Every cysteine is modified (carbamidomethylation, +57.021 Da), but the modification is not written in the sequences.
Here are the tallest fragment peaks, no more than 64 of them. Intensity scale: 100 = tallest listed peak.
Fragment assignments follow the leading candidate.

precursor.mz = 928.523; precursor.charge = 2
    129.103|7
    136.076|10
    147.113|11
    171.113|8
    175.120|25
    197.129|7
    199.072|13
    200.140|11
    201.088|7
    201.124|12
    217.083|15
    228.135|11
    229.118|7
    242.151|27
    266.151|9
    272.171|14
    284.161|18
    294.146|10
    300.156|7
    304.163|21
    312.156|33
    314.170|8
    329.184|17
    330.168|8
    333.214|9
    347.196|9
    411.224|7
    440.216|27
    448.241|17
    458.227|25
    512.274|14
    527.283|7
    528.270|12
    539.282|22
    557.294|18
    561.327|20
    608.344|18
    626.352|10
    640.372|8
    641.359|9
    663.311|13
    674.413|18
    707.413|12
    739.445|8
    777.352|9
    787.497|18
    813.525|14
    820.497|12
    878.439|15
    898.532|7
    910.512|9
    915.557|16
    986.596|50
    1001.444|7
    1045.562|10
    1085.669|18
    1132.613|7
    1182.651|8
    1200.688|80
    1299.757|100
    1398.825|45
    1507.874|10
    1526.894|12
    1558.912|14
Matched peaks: y1 147.113, y3 333.214, y4 448.241, y5 561.327, y6 674.413, y7 787.497, y8 915.557, y9 986.596, y10 1085.669, y11 1200.688, y12 1299.757, y13 1398.825, y14 1526.894, y15^2+ 820.497, b2 217.083, b3 330.168, b4 458.227, b5 557.294, b11 1182.651, y1-H2O 129.103, y8-NH3 898.532, b2-H2O 199.072, b3-H2O 312.156, b4-H2O 440.216, b5-H2O 539.282, internal VA 171.113, internal QV-CO 200.140, internal SI 201.124, internal QV 228.135, internal LD 229.118, internal IQ 242.151, internal VVD 314.170, internal SIQ 329.184
Proposed sequence: ESIQVVDVAQLLLDSVK
How sure: very strong, 99%
Elemental formula: C82H142N20O28; Bonds covered: 14 of 16; Protein match: Succinate dehydrogenase/fumarate reductase iron-sulfur subunit (SRIMR7_20700, A0ABY3Z488); Protein positions: 717-733; Neutral mass: 1855.031 Da

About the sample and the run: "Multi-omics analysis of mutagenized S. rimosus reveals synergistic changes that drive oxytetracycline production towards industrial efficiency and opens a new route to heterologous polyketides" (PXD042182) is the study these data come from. The sample material stems from Streptomyces rimosus subsp. rimosus. Sample details: material: cells. The protease here was trypsin. Instrument used: Q Exactive HF. Fragment m/z values are singly charged equivalents where a charge could be assigned, and as recorded otherwise.